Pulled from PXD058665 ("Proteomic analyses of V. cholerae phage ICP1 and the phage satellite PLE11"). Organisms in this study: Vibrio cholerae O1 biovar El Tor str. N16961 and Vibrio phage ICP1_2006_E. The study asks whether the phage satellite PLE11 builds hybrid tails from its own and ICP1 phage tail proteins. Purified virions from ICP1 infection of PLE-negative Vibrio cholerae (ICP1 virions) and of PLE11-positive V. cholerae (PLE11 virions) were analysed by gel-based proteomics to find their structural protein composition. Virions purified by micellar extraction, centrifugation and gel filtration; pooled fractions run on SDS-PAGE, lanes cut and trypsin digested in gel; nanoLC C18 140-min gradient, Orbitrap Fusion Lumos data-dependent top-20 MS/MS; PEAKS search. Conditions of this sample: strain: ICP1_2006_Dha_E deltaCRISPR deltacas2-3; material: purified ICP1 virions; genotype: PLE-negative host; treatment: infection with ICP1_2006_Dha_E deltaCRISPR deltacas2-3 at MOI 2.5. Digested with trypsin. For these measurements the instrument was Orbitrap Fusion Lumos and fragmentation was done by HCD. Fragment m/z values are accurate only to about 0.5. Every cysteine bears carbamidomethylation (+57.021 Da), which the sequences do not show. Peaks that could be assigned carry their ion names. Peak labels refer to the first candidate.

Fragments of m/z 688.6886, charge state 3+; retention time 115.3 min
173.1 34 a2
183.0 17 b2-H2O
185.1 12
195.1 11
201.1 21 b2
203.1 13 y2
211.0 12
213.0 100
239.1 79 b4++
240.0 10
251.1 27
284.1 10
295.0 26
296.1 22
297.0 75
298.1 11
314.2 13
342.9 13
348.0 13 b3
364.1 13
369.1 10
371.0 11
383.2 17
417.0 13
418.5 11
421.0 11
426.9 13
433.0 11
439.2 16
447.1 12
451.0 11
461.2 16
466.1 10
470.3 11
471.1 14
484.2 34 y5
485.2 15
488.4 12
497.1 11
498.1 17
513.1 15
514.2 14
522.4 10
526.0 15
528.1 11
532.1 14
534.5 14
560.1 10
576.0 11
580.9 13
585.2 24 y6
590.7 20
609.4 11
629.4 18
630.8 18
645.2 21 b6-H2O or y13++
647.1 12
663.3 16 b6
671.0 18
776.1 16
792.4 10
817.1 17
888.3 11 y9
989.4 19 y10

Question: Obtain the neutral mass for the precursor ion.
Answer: Result 2063.044 Da; calc: (m/z − 1.00728) × 3.

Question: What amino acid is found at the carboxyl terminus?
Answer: Leucine or isoleucine (L/I)

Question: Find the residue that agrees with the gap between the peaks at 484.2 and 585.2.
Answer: The distance between the peaks is 101.0, which fits the residue mass of threonine (T), 101.0.

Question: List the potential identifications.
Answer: LSM[Oxidation]ESVLVTVTATMTHGSAL
Confidence: fairly confident
Lower-ranked matches: LSMESVLVTVTATM[Oxidation]THGSAL - doubtful
These differ only in where the modification sits.

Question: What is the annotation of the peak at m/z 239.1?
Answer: That peak, m/z 239.1, is b4++: the first 4 residues (LSME), charge 2+.

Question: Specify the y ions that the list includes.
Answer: y2, y5, y6, y9 and y10.